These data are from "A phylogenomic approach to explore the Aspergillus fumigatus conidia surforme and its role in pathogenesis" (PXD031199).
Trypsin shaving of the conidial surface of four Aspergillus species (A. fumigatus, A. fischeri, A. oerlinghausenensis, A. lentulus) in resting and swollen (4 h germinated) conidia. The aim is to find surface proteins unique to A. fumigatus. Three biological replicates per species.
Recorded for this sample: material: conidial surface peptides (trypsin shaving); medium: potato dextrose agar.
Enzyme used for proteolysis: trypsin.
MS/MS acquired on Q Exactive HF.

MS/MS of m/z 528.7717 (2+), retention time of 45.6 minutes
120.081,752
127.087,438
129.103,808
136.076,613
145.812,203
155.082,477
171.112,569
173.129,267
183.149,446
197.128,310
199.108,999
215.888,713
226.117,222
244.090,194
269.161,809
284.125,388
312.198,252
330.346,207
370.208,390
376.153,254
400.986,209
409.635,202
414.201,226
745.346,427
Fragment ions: 269.161 [y2 +HI] | 370.208 [y3 +T] | 745.346 [y6 +PYD] | 199.108 [b2 +TP] | 312.198 [b3 +I] | 171.112 [a2] | 376.153 [internal PYD] | 136.076 [immonium Y]
Peptide: TPIPYDTHI (good)
Modified residues: none | Elemental formula: C49H73N11O15 | Precursor mass error: +0.1 ppm | Cleavages seen: 4 of 8 | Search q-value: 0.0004